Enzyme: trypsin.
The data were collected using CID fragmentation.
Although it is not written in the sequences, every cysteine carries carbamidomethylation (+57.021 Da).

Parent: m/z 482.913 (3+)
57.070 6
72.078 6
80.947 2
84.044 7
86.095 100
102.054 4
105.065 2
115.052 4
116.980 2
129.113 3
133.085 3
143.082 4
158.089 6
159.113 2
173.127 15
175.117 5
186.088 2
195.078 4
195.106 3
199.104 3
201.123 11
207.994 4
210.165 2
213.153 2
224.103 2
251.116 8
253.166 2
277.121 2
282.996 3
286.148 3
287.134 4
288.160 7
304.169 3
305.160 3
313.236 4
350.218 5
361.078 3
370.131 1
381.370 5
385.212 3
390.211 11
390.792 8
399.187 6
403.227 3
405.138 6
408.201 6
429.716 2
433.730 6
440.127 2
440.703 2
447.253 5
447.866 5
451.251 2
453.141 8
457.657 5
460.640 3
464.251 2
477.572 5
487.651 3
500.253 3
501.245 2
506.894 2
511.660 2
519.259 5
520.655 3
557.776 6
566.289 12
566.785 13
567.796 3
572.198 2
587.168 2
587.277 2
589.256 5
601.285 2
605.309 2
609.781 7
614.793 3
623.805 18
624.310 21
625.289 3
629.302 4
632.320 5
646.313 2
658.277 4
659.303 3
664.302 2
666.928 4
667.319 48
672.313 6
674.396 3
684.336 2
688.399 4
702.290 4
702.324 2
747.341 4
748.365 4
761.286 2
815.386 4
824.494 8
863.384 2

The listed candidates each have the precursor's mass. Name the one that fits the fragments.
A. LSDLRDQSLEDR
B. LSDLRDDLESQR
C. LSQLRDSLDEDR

Answer: B
How many b and y ions does each candidate match? 5 for A, 9 for B and 4 for C.

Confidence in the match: 99%
Peaks accounted for: 175.117 [y1], 390.211 [y3], 519.259 [y4], 566.289 [y9(2+)], 623.805 [y10(2+)], 667.319 [y11(2+)], 201.123 [b2], 815.386 [b7], 408.201 [b7(2+)], 286.148 [y2-NH3], 501.245 [y4-H2O], 557.776 [y9-NH3(2+)], 614.793 [y10-H2O(2+)], 399.187 [b7-H2O(2+)], 173.127 [a2], 288.160 [a3], 84.044 [Imm-E-H2O], 86.095 [Imm-L/I], 102.054 [Imm-E], 129.113 [Imm-R], 624.310 [y10(2+) isotope]